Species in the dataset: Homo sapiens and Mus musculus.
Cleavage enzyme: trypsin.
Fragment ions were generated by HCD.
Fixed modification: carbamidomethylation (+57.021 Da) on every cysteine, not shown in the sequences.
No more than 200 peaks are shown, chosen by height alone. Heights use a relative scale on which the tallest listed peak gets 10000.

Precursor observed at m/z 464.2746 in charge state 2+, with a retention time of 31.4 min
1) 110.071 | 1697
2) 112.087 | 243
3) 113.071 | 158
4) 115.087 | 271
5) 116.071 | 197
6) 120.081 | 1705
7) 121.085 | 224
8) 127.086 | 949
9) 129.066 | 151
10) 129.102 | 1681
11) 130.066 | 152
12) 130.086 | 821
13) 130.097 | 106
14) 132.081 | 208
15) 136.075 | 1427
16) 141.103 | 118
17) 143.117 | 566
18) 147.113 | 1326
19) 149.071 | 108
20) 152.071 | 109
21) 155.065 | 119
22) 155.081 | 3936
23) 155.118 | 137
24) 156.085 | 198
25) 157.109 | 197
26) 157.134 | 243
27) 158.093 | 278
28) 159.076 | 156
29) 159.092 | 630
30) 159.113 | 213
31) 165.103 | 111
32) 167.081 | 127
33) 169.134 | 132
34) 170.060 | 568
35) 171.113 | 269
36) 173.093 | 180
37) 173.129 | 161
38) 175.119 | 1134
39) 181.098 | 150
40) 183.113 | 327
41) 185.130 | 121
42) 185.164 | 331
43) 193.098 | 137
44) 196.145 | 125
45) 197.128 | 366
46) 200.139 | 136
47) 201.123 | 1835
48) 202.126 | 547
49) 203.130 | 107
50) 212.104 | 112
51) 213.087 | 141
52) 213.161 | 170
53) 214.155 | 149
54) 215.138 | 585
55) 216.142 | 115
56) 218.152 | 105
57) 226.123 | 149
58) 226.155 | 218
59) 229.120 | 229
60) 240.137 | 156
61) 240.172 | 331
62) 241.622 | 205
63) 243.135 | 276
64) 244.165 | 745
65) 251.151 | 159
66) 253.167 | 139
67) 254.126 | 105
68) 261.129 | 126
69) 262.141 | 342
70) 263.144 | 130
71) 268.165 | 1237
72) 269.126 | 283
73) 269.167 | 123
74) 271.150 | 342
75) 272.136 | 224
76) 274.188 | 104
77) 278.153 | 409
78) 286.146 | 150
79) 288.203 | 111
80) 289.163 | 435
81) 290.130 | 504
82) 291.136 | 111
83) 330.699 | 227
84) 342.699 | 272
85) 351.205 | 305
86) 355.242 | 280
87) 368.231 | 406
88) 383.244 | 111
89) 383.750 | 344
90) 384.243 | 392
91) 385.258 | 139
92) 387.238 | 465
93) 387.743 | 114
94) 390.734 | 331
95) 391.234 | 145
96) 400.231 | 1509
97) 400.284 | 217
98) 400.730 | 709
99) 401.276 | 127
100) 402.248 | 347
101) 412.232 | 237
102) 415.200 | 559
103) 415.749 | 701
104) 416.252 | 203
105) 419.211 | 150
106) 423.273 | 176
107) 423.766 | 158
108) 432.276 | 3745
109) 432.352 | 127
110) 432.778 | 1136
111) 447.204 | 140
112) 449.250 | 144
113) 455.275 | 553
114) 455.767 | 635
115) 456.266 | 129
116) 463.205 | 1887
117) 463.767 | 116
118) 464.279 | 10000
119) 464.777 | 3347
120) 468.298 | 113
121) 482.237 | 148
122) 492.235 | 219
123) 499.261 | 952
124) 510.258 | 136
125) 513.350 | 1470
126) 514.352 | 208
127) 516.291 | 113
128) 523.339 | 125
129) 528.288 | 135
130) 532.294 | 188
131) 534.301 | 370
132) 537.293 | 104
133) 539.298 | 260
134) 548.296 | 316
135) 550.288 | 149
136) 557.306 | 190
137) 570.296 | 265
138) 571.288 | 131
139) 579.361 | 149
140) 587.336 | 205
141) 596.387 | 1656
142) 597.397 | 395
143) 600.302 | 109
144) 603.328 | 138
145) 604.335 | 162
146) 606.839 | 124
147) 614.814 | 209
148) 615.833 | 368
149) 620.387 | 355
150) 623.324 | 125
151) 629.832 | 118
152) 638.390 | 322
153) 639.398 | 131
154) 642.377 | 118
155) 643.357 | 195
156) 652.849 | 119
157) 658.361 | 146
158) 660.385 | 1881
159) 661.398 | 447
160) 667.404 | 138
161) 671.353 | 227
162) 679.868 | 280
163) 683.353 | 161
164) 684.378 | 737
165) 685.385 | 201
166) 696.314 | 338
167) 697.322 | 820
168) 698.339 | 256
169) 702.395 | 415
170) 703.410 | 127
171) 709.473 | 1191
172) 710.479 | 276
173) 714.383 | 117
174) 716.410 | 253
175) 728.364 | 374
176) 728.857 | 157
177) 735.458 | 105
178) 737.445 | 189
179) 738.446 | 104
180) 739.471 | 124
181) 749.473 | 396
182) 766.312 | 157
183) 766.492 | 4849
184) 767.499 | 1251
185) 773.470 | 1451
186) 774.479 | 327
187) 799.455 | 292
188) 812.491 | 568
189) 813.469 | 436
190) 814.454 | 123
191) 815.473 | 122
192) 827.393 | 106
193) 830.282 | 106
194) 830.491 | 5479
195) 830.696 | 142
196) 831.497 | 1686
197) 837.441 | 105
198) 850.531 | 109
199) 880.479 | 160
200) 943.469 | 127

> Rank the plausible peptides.
PGLM(+15.99)IRPK (0.99)

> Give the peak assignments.
112.087 → imm(R-NH3)
127.086 → a2
129.102 → y1-H2O
130.086 → y1-NH3
147.113 → y1
155.081 → b2
156.085 → b2 M+1
226.155 → y2-H2O
240.172 → a3
244.165 → y2
268.165 → b3
269.167 → b3 M+1
330.699 → y5++
342.699 → b6++
351.205 → b4-CH4SO
355.242 → y6-CH4SO++
383.244 → y3-NH3
383.750 → y7-CH4SO++
387.238 → y6++
387.743 → y6++ M+1
415.200 → b4
415.749 → y7++
416.252 → y7++ M+1
432.276 → prec-CH4SO++
432.778 → prec-CH4SO++ M+1
455.767 → prec-NH3++
456.266 → prec-NH3++ M+1
464.279 → prec++
464.777 → prec++ M+1
513.350 → y4
514.352 → y4 M+1
528.288 → b5
596.387 → y5-CH4SO
620.387 → b6-CH4SO
643.357 → y5-NH3
660.385 → y5
709.473 → y6-CH4SO
710.479 → y6-CH4SO M+1
766.492 → y7-CH4SO
767.499 → y7-CH4SO M+1
773.470 → y6
774.479 → y6 M+1
813.469 → y7-NH3
830.491 → y7
831.497 → y7 M+1

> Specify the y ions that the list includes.
y1, y2, y4, y5, y6 and y7.

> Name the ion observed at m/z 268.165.
The signal at m/z 268.165 corresponds to b3, namely the first 3 residues (PGL), charge 1+.

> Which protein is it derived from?
Sodium/potassium-transporting ATPase subunit beta-2 (ATP1B2, P14415, Homo sapiens), residues 80 to 87; the same sequence is also encoded elsewhere (other genes: 1).

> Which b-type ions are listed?
b2, b3, b4, b5 and b6.